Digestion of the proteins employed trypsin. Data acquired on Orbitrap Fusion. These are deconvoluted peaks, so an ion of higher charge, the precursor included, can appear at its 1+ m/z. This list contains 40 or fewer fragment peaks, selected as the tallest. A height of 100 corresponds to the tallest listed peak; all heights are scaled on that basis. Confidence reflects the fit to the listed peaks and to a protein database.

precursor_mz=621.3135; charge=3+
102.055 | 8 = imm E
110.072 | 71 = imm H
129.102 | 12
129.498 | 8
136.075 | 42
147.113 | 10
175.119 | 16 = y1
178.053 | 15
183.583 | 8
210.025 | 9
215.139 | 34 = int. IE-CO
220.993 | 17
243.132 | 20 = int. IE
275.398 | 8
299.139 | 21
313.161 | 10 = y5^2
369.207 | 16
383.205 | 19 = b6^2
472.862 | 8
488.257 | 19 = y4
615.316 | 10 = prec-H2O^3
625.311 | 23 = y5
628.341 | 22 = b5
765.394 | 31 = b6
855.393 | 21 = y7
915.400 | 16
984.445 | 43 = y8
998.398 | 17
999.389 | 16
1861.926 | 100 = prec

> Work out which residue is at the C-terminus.
Arginine, R.

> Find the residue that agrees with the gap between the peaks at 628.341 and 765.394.
Observed 137.053, residue mass 137.059, matched to histidine (H).

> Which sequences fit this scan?
#1 TRIEQHIEETHGQQR: 99%

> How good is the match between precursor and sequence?
m/z (calc) = 621.3136; error = -0.2 ppm.

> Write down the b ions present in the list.
b5 and b6.